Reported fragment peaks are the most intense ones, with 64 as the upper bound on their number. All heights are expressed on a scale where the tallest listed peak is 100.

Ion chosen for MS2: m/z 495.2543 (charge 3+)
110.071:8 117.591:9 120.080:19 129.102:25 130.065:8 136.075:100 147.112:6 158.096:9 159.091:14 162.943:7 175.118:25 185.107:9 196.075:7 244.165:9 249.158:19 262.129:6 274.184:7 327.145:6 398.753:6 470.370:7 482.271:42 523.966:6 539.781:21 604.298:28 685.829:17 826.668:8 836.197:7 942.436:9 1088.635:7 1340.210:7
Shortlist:
* LYEDGLIYRGER | 90%
Mods: none; Formula: C66H102N18O21; Monoisotopic mass: 1482.7467 Da; Precursor mass error: -3.8 ppm; Protein match: Valine--tRNA ligase (valS, A0A0K2GDE5); Protein positions: 164-175; Organism: Nitrospira moscoviensis; Measured neutral mass: 1482.741 Da; Order not shown by the fragments: G5-E11
Fragment matches: 175.118 = y1, 482.271 = y8++, 539.781 = y9++, 604.298 = y10++, 685.829 = y11++, 249.158 = a2, 136.075 = Y immonium

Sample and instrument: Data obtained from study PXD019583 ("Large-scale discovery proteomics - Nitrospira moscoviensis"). The biological material was derived from Nitrospira moscoviensis. Conditions of this sample: run type: fraction series; strain: M-1; genome: NZ_CP011801.1; material: cells; medium: NOB mineral salts medium with nitrite; setting: membrane bioreactor, steady state; extract: soluble protein fraction, high pH reversed-phase fractionated; fraction: high pH fraction 8. Proteolysis was carried out with trypsin. For these measurements the instrument was Q Exactive.